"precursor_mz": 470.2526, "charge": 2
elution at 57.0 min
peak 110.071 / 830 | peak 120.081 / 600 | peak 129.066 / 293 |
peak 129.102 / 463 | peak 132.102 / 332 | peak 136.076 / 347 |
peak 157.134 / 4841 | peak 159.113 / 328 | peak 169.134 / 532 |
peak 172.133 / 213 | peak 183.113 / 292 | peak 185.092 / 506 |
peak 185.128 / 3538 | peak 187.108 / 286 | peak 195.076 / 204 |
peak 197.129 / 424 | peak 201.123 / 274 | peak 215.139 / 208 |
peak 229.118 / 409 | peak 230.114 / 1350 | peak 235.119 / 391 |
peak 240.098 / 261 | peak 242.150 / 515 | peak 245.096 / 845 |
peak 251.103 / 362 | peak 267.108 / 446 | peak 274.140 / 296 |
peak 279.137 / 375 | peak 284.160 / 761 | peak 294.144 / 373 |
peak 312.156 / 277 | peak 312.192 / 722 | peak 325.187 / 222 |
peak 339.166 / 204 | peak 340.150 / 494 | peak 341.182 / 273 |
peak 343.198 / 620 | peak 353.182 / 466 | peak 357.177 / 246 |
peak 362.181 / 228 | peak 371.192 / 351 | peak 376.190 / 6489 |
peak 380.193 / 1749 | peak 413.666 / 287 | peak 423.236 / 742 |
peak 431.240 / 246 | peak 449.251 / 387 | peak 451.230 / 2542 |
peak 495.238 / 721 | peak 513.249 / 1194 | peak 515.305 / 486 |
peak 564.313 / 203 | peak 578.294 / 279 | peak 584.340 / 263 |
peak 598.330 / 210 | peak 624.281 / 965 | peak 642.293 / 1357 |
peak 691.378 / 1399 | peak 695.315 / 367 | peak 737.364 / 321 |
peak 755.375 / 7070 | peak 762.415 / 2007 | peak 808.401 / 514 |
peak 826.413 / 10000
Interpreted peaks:
- 132.102: y1
- 279.137: y2
- 376.190: y3
- 513.249: y4
- 642.293: y5
- 755.375: y6
- 826.413: y7
- 185.128: b2
- 564.313: b5
- 808.401: b7
- 215.139: y2-CH4SO
- 312.192: y3-CH4SO
- 449.251: y4-CH4SO
- 495.238: y4-H2O
- 578.294: y5-CH4SO
- 624.281: y5-H2O
- 691.378: y6-CH4SO
- 737.364: y6-H2O
- 762.415: y7-CH4SO
- 157.134: a2
- 235.119: HP internal
- 245.096: PM(ox) internal
- 267.108: EH internal
- 362.181: LEH-H2O internal
- 380.193: LEH internal
- 451.230: ALEH internal
- 110.071: Imm-H
Best candidate: IALEHPM(ox)L
Assignment confidence: 99%
Modifications: oxidation on M7 | Chemical formula: C42H70N10O12S | Calculated monoisotopic mass: 938.4895 Da | Intensity explained: 77% | Bond coverage: 7 of 7 | Taxon: Homo sapiens | Observed mass: 938.491 Da

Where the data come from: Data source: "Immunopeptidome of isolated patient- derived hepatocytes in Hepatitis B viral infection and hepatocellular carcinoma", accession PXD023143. Sample from Homo sapiens. Experimental condition: extract: HLA-I bound peptides (immunoprecipitation). Proteolytic digestion was not part of the sample preparation. Fragmentation by HCD; spectra measured on Orbitrap Fusion Lumos.